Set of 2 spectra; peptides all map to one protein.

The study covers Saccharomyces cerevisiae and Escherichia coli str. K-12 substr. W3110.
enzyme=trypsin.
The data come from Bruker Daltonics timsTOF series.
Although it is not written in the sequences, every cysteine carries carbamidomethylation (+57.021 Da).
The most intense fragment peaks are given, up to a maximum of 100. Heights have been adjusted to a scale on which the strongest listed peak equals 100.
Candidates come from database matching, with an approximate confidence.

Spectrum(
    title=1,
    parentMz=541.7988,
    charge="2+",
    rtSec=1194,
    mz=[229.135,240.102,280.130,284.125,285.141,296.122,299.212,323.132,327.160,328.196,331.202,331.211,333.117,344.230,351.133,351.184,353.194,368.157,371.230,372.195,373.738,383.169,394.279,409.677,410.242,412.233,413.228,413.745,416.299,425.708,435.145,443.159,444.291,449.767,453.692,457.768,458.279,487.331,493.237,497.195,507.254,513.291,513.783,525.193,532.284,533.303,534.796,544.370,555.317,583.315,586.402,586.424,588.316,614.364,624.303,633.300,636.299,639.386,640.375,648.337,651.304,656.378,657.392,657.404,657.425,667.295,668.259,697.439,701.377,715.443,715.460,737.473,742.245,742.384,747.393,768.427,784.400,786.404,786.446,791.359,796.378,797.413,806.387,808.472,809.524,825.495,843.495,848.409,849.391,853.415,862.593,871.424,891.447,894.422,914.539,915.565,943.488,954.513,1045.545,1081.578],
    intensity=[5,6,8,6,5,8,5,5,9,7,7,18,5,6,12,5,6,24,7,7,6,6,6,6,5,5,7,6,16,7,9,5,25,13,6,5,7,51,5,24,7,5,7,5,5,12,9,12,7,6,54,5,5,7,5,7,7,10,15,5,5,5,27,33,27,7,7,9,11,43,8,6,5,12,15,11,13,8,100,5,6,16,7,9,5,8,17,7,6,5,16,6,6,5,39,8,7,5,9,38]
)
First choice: (pyro)-QQQEVAKLR
Match probability: 99%
Assignments: [(240.102, "b(2)"), (351.133, "b(3)-NH3"), (368.157, "b(3)"), (413.745, "y(7)-NH3++"), (416.299, "y(3)"), (487.331, "y(4)"), (497.195, "b(4)"), (586.402, "y(5)"), (667.295, "b(6)"), (697.439, "y(6)-H2O"), (715.443, "y(6)"), (825.495, "y(7)-H2O"), (843.495, "y(7)"), (891.447, "b(8)-NH3"), (954.513, "y(8)-NH3")]

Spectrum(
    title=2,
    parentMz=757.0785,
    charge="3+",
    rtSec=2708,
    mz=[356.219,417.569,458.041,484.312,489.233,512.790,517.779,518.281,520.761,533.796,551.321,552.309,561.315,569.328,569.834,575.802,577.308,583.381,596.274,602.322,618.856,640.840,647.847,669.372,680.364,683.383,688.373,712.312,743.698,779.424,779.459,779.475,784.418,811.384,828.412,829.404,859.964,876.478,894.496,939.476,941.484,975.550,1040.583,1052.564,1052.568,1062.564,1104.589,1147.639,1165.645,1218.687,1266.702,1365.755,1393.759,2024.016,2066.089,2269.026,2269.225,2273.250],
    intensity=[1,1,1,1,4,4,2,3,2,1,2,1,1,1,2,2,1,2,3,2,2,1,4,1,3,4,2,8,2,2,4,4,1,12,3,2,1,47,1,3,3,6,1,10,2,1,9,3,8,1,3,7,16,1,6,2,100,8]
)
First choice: (pyro)-QLEKDDVKLIEVPVEYIAGK
Match probability: 99%
Assignments: [(356.219, "internal-LIE"), (484.312, "internal-KLIE"), (489.233, "internal-PVEY"), (517.779, "b(9)-H2O++"), (518.281, "b(9)-NH3++"), (551.321, "y(5)"), (602.322, "internal-PVEYI"), (647.847, "b(11)++"), (680.364, "y(6)"), (688.373, "b(12)-H2O++"), (712.312, "b(6)"), (779.424, "y(7)"), (779.459, "y(14)++"), (811.384, "b(7)"), (859.964, "b(15)++"), (876.478, "y(8)"), (894.496, "y(16)++"), (939.476, "b(8)"), (941.484, "b(16)++"), (975.550, "y(9)"), (1052.564, "b(9)"), (1104.589, "y(10)"), (1147.639, "b(10)-H2O"), (1165.645, "b(10)"), (1365.755, "a(12)"), (1393.759, "b(12)"), (2066.089, "b(18)"), (2269.225, "precursor")]

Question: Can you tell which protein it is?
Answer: DNA-directed RNA polymerase subunit beta (rpoB, P0A8V4, Escherichia coli).

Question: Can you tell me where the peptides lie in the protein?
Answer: QLEKDDVKLIEVPVEYIAGK (276-295), QQQEVAKLR (1134-1142).

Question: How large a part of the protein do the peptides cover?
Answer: 29 of 1342 residues (2%).